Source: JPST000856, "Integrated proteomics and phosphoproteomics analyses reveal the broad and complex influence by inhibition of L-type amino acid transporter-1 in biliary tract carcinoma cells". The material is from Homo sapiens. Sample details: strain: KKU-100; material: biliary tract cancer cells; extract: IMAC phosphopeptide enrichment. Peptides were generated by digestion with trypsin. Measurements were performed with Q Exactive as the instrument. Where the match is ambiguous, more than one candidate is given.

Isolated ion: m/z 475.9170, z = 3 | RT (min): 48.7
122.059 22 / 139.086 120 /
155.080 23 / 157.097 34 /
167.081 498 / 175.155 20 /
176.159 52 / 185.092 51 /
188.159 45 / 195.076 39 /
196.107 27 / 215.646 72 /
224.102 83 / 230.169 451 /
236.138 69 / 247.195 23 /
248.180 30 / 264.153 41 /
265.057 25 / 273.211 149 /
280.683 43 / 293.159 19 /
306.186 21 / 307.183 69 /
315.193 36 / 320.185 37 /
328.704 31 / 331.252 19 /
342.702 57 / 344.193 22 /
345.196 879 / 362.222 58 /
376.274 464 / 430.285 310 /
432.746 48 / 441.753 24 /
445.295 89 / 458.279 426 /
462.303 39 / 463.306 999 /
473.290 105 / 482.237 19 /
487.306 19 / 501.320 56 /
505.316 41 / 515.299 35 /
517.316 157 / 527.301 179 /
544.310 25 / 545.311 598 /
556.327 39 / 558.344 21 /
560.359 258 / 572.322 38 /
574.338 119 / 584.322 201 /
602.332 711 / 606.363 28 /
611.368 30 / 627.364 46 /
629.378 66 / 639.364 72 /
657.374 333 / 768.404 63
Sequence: [+229.1629]-DISGPS[+79.9663]PSK[+229.1629] (confidence 0.99)
Formula: C53[13C]8H103N12[15N]2O22P
Calculated monoisotopic mass: 1424.7318 Da
Explained intensity: 76%
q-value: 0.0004
Source protein: Methylthioribulose-1-phosphate dehydratase (APIP, Q96GX9)
Protein positions: 82-90
Protein's organism: Homo sapiens
Measured neutral mass: 1424.729 Da
Fragment matches: internal GP = 155.080, internal PS-CO = 157.097, internal PS-H2O = 167.081, internal PS = 185.092, intact tag = 230.169, internal PS[+79.9663] = 265.057, y3^2 = 280.683, y4-H3PO4^2 = 315.193, b1 = 345.196, y1 = 376.274, a2 = 430.285, y2-H2O = 445.295, b2 = 458.279, y2 = 463.306, a3 = 517.316, b3-H2O = 527.301, b3 = 545.311, y3 = 560.359, a4 = 574.338, b4-H2O = 584.322, b4 = 602.332, y4-H3PO4 = 629.378, b6-H3PO4 = 768.404